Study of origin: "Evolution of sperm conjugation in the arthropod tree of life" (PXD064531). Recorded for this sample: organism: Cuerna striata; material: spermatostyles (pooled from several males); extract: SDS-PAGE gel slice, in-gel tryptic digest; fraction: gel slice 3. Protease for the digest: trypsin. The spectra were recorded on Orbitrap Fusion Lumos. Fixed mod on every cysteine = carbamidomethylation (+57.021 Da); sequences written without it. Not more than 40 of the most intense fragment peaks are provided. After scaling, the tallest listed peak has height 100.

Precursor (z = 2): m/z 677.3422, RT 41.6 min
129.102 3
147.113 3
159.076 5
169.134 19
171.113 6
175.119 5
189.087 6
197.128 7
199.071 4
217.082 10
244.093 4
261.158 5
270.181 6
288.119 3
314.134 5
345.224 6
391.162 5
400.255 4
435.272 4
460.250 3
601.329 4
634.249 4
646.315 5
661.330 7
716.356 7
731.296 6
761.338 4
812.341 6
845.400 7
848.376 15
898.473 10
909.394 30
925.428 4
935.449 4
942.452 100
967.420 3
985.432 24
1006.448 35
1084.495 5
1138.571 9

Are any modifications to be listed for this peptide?
The answer is no.

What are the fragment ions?
y(1) (175.12), y(3) (345.22), y(4) (460.25), y(6) (646.32), y(7) (761.34), y(8) (848.38), y(9) (985.43), y(10) (1084.50), b(2) (171.11), b(3) (270.18), y(9)-H2O (967.42), VVVH internal (435.27)

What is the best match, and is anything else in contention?
AVVVHSDADDLGR 0.99
Likely interfering peptide: SEPVPEDNSGPVK (2+), giving y(1) (147.11), b(2) (217.08), b(3) (314.13), y(4) (400.26), y(6) (601.33), y(7) (716.36), y(8) (845.40), y(9) (942.45), y(11) (1138.57)